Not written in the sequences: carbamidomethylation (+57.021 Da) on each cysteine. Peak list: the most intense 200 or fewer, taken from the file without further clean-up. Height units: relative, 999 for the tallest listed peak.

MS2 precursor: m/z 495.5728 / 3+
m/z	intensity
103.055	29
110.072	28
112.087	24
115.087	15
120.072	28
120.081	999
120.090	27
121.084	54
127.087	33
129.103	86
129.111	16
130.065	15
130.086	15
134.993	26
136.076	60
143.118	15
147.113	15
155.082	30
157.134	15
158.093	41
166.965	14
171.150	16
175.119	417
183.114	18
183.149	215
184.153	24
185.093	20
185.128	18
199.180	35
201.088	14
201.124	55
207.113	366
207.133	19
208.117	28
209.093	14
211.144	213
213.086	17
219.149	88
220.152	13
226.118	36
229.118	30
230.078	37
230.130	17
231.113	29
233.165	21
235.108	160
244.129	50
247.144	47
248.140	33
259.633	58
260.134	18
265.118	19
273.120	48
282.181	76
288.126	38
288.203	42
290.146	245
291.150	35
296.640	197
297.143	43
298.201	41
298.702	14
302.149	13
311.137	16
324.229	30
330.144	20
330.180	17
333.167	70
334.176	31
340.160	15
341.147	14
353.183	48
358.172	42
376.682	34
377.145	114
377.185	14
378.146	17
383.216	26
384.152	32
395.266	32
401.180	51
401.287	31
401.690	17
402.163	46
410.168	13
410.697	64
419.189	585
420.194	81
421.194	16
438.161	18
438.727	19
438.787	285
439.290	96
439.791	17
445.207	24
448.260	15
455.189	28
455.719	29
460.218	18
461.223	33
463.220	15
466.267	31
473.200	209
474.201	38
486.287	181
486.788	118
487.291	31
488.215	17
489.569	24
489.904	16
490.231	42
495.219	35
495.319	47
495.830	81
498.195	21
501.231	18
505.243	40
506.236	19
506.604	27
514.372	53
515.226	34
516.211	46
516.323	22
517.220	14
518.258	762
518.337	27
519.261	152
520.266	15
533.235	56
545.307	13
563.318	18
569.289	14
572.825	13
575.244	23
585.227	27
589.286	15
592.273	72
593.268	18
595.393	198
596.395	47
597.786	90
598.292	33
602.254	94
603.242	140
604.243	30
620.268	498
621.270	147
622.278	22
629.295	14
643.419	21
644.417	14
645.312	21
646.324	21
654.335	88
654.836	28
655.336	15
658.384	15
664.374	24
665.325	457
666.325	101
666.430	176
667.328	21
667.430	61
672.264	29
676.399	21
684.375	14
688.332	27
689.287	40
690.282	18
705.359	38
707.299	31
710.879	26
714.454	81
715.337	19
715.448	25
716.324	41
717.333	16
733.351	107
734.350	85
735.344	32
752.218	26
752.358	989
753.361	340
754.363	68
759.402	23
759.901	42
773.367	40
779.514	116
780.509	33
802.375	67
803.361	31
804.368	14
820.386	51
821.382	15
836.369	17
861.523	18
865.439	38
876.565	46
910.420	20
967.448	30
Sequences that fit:
- DKNDFISFVEDR [99%]
Mods: none | Theoretical neutral mass: 1483.6943 Da | Explained intensity: 64% | Bond coverage: 10 of 11 | Source protein: Thioredoxin-related transmembrane protein 1 (WBGene00280427, A0A2A6C190) | Location: 111-122 | Taxon: Pristionchus pacificus | Neutral mass: 1483.697 Da
Interpreted peaks:
120.081,immonium F
752.358,y6
518.258,y4
419.189,y3
620.268,b5
665.325,y5
175.119,y1
207.113,SF-CO internal
753.361,y6 isotope
290.146,y2
473.200,b4
235.108,SF internal
519.261,y4 isotope
621.270,b5 isotope
603.242,b5-NH3
377.145,NDF internal
733.351,b6
666.325,y5 isotope
602.254,b5-H2O
219.149,FV-CO internal
734.350,b6 isotope
420.194,y3 isotope
592.273,a5
333.167,y5^2
754.363,y6 2nd isotope
802.375,b7-H2O
410.697,b7^2
259.633,y4^2
201.124,IS internal
121.084,immonium F isotope
820.386,b7
401.180,y3-H2O
244.129,b2
273.120,y2-NH3
247.144,FV internal
402.163,y3-NH3
490.231,NDFI internal
358.172,b3
716.324,b6-NH3
158.093,y1-NH3
505.243,KNDF internal
705.359,a6
865.439,y7
474.201,b4 isotope
230.078,ND internal
226.118,b2-H2O
291.150,y2 isotope
376.682,y6^2
803.361,b7-NH3
334.176,SFV internal
229.118,VE internal
604.243,b5-NH3 isotope
967.448,b8
455.189,b4-H2O
208.117,SF-CO internal isotope
112.087,immonium R-NH3
489.569,parent-H2O^3
445.207,a4
622.278,b5 2nd isotope
667.328,y5 2nd isotope
715.337,b6-H2O
501.231,y4-NH3
260.134,y4^2 isotope
183.114,IS-H2O internal
401.690,b7-H2O^2
330.180,a3
378.146,NDF internal isotope
717.333,b6-NH3 isotope
489.904,parent-H2O^3 isotope
421.194,y3 2nd isotope
520.266,y4 2nd isotope
589.286,b10-H2O^2
821.382,b7 isotope
340.160,b3-H2O
463.220,DFIS internal
377.185,y6^2 isotope
804.368,b7-NH3 isotope
341.147,b3-NH3
220.152,FV-CO internal isotope

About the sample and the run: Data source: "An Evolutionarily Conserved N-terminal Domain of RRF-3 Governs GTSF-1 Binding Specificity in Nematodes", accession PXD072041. The study's record names Caenorhabditis briggsae and Pristionchus pacificus. The sample: material: whole animals (gravid adults); genotype: wild type; treatment: IgG control (rabbit IgG); time: adult; extract: immunoprecipitation. The protease used was trypsin. The instrument in this experiment was Q Exactive Plus; ions were fragmented by HCD.